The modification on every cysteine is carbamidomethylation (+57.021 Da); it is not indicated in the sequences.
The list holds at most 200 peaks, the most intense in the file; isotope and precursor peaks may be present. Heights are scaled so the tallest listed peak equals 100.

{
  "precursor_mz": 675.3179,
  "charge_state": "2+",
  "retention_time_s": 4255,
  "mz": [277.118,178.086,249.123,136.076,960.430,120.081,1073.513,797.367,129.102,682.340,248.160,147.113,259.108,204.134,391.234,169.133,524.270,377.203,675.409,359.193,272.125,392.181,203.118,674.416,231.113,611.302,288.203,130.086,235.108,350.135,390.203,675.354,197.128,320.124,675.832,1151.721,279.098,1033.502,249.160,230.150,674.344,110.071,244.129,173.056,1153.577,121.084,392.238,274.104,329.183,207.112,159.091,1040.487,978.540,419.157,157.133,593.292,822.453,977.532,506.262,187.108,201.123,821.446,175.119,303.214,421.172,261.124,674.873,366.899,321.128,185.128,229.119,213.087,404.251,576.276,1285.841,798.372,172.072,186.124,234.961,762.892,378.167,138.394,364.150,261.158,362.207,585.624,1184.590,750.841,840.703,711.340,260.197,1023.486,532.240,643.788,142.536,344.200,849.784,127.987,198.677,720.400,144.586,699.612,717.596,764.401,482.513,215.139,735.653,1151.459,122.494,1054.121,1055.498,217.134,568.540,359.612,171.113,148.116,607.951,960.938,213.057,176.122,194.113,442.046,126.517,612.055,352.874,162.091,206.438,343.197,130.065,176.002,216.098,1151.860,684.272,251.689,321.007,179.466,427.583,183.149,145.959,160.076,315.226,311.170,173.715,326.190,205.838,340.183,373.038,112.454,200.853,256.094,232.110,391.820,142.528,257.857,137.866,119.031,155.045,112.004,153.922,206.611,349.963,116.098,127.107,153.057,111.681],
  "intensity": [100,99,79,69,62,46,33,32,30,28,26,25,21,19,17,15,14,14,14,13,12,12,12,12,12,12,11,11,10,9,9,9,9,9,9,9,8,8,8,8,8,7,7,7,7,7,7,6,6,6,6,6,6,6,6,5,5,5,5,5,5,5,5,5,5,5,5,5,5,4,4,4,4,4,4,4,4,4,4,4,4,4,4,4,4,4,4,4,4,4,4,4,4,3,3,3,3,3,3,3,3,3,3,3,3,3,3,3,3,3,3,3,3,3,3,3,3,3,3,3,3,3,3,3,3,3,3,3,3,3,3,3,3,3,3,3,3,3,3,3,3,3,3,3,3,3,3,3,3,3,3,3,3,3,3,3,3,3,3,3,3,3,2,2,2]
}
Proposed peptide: (+42.01)-YALYDASFETK (0.99)
Modifications: acetylation on the N-terminus
Molecular formula: C63H88N12O21
Calculated monoisotopic mass: 1348.6187 Da
Precursor error: +1.9 ppm
Intensity explained: 59%
Bond coverage: 9 of 10
Organism: Homo sapiens
Order taken from the database: Y1-A2
Assignments: 120.08 Imm-F, 121.08 Imm-F M+1, 129.10 y_1-H2O, 130.09 y_1-NH3, 136.08 Imm-Y, 147.11 y_1, 148.12 y_1 M+1, 157.13 int(AL-CO), 178.09 a_1, 185.13 int(AL), 207.11 int(SF-CO), 230.15 y_2-H2O, 235.11 int(SF), 248.16 y_2, 249.12 a_2, 256.09 int(DAS-H2O), 259.11 b_2-H2O, 274.10 int(DAS), 277.12 b_2, 279.10 int(YD), 350.14 int(YDA), 359.19 y_3-H2O, 362.21 a_3, 364.15 int(SFE), 377.20 y_3, 378.17 int(FET), 390.20 b_3, 392.18 int(LYD), 421.17 int(DASF), 506.26 y_4-H2O, 524.27 y_4, 593.29 y_5-H2O, 611.30 y_5, 682.34 y_6, 797.37 y_7, 798.37 y_7 M+1, 960.43 y_8, 1055.50 y_9-H2O, 1073.51 y_9

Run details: The sample was prepared from Homo sapiens. Sample details: clinical group: histologically normal; time: adult; material: urinary bladder; extract: SDS-PAGE gel protein fractionation; method: gel fractionation, LTQ Orbitrap Elite; fraction: 21. Proteins were subjected to digestion with trypsin. Precursor fragmentation: HCD.